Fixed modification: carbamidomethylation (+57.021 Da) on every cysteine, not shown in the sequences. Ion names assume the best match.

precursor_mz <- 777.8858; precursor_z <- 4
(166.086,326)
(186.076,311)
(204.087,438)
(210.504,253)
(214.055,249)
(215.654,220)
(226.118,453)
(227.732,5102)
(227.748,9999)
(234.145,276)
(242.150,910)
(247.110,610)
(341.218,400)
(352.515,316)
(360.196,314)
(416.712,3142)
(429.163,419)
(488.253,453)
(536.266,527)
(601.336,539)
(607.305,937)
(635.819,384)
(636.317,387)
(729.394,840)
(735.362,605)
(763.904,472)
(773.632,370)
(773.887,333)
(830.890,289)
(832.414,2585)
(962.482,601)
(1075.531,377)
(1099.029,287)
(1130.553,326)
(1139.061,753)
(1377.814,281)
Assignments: {"234.145": "y2", "536.266": "y6", "607.305": "y7", "735.362": "y8", "832.414": "y9", "416.712": "y9++", "242.150": "b2", "341.218": "b3", "488.253": "b4", "601.336": "b5", "729.394": "b6", "1139.061": "b20++", "1130.553": "b20-NH3++", "773.632": "prec-NH3++++", "360.196": "internal-VM(ox)I", "429.163": "internal-PSED", "773.887": "prec-NH3++++ isotope"}
Sequences that fit:
1. LQVM(ox)IQPSEDIVRPENGPEQPQAGSSASK [very likely]
Calculated mass: 3107.5193 Da
Mass error: -1.7 ppm
Matched intensity: 39%
Bonds covered: 10 of 28
Measured neutral mass: 3107.514 Da
Stretches of unproven order: L1-Q2, P7-Q20, G24-A27, S28-K29

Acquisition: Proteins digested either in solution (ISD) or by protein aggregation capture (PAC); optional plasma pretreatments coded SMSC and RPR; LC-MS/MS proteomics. The peptides result from digestion with trypsin. Fragmentation used: HCD.